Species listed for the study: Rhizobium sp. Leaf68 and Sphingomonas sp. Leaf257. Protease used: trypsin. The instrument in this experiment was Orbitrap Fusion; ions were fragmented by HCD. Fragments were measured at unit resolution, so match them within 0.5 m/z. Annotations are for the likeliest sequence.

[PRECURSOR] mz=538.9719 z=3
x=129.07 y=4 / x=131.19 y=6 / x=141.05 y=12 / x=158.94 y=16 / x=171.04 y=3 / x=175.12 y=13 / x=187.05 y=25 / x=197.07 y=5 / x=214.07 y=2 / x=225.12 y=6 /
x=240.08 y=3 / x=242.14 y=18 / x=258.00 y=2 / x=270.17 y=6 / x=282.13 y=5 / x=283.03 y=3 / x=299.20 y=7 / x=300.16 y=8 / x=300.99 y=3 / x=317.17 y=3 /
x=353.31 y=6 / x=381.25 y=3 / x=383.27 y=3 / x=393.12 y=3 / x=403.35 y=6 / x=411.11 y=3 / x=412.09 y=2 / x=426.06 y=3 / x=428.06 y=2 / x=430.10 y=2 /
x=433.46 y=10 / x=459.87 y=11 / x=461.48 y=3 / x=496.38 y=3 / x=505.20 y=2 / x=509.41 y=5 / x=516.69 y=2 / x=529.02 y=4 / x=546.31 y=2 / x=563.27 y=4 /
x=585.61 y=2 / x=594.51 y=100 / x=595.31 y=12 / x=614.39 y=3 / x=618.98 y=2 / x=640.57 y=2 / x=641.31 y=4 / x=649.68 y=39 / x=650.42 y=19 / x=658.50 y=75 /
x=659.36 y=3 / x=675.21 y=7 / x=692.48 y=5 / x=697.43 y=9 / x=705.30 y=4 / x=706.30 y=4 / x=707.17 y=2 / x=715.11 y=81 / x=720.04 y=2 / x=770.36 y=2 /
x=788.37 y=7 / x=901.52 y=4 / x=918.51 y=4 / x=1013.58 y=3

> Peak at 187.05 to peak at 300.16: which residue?
The residue matching the gap of 113.11 is leucine or isoleucine (L/I), residue mass 113.08.

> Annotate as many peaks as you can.
175.12,y1 +R
563.27,y4 +TMR
692.48,y5 +E
918.51,y7 +LI
459.87,y7^2
509.41,y8^2 +V
594.51,y10^2 +LG
658.50,y11^2 +Q
715.11,y12^2 +L
187.05,b2 +GE
300.16,b3 +L
697.43,b7
546.31,y4-NH3
788.37,y6-NH3
901.52,y7-NH3
433.46,y11-H2O^3
158.94,a2

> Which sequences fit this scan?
{"GELQLGVLIETMRR": 0.99}

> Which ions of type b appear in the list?
b2, b3 and b7.

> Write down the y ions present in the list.
y1, y4, y5, y7, y8, y10, y11 and y12.

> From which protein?
Large ribosomal subunit assembly factor BipA (typA, A0A147HUT3, Sphingomonas sanguinis), residues 368 to 381 (not unique: other genes encoding it, 2).